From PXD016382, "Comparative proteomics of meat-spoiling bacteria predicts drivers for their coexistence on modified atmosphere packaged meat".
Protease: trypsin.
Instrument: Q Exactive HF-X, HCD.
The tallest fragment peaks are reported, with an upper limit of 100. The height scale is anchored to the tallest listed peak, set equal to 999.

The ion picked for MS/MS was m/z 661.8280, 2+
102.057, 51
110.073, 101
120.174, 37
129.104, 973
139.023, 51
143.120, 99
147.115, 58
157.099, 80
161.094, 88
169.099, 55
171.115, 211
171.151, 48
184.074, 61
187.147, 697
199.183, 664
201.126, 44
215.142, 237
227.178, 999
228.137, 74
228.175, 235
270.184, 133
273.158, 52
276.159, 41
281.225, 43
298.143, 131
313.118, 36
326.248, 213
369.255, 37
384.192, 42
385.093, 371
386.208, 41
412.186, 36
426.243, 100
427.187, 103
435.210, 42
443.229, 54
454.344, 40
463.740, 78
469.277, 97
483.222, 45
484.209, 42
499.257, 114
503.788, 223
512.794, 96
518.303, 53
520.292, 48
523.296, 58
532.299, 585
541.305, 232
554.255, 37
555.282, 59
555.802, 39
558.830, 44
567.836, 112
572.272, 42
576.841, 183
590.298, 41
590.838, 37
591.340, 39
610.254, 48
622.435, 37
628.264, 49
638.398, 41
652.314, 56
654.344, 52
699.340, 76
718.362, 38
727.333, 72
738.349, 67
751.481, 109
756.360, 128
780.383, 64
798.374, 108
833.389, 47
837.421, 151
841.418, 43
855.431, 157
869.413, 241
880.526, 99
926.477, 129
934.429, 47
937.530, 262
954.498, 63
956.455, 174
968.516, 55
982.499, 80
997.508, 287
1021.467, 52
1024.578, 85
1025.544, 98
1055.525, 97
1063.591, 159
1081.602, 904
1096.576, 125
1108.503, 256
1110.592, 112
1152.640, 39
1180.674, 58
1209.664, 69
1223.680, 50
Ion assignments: 147.115 [y1 +K], 276.159 [y2 +E], 590.298 [y4 +WQ], 718.362 [y5 +Q], 833.389 [y6 +D], 934.429 [y7 +T], 1021.467 [y8 +S], 1108.503 [y9 +S], 215.142 [b2 +TL], 129.104 [y1-18], 386.208 [y3-18], 187.147 [a2], 102.057 [E immonium]
Best match: TLSSTDQWQEK
How sure: fairly high
PTMs: none | Molecular formula: C56H87N15O22 | Calculated monoisotopic mass: 1321.6150 Da | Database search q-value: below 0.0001 | Precursor neutral mass: 1321.641 Da | Order taken from the database: T1-L2, W8-Q9